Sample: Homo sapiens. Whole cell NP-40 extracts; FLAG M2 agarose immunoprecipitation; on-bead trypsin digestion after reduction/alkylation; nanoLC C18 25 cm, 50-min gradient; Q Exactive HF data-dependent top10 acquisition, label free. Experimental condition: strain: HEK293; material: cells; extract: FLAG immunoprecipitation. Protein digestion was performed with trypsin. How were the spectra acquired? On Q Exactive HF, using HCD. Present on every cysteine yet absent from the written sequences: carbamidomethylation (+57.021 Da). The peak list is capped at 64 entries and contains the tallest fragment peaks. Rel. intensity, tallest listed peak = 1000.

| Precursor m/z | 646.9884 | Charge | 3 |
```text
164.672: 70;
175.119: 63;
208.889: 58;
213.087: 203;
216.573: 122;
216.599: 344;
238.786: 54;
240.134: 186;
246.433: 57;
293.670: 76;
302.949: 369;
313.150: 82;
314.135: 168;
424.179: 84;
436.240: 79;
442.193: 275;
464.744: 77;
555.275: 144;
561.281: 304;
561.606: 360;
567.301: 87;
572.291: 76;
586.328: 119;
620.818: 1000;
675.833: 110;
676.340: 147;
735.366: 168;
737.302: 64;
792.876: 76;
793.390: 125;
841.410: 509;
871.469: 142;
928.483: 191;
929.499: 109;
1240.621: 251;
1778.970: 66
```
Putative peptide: GSLPDTQPSQGPSTPKGER - confident
Mods: none | Error: -0.5 ppm | Bonds covered: 9 of 18 | Observed mass: 1937.943 Da
Ions assigned: 175.119: y1+ | 586.328: y5+ | 293.670: y5++ | 871.469: y8+ | 436.240: y8++ | 928.483: y9+ | 464.744: y9++ | 572.291: y11++ | 1240.621: y12+ | 620.818: y12++ | 735.366: y14++ | 792.876: y15++ | 841.410: y16++ | 675.833: y13-H2O++ | 676.340: y13-NH3++ | 240.134: b3-H2O+ | 213.087: internal-PD | 313.150: internal-QPS | 314.135: internal-PDT | 442.193: internal-PDTQ